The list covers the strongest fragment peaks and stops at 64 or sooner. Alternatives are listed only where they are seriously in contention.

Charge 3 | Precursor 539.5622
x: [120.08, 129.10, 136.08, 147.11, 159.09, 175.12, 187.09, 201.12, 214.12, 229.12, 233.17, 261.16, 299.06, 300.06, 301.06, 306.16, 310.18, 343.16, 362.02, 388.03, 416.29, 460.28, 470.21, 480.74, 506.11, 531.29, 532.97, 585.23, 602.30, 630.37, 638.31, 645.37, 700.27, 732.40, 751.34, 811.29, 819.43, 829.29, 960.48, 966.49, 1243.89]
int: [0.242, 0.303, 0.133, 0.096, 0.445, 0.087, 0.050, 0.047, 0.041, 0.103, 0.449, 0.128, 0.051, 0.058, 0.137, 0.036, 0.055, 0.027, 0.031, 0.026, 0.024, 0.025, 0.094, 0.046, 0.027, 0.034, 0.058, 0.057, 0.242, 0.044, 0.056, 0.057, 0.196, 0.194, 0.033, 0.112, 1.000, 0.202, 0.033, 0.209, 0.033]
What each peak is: 147.11 y1 +K, 310.18 y2 +Y, 470.21 y3 +C[+57.0215], 585.23 y4 +D, 602.30 b5, 129.10 y1-H2O, 811.29 y6-H2O, 343.16 int. NVE, 136.08 immonium Y, 159.09 immonium W
Suggested sequence: KNVEMWEDDC[+57.0215]YK (confidence 99%)
PTMs: carbamidomethylation on C10 | Elemental formula: C69H101N17O24S2 | Theoretical neutral mass: 1615.6647 Da | Protein's organism: Caenorhabditis elegans | Stretches of unproven order: K1-M5, W6-D8

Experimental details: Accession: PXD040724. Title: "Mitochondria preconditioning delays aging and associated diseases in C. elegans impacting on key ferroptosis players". The sample was sourced from Caenorhabditis elegans. Experimental condition: material: whole worms; extract: tryptic digest of worm lysate. Proteins were digested with trypsin. Spectrometer: Q Exactive.